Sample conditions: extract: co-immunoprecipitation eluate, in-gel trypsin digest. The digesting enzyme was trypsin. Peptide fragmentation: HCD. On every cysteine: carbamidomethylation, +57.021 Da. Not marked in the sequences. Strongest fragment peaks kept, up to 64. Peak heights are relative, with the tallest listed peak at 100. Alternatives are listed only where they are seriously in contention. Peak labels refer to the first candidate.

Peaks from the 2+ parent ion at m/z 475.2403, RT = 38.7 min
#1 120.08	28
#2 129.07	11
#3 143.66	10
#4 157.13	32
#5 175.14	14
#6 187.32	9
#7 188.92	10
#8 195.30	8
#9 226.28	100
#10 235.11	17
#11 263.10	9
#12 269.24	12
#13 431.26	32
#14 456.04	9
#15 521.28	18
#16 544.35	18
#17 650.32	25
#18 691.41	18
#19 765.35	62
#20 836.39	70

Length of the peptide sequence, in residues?
The peptide has 8 residues.

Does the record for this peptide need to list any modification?
No modification to report.

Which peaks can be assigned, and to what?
{"521.28": "y4", "650.32": "y5", "765.35": "y6", "836.39": "y7", "157.13": "a2", "120.08": "imm F"}

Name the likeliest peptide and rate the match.
IADEAQFR [near certain, 99%]

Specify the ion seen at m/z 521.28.
The ion y4 gives the peak at m/z 521.28; it corresponds to the last 4 residues (AQFR), charge 1+.

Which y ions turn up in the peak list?
y4, y5, y6 and y7.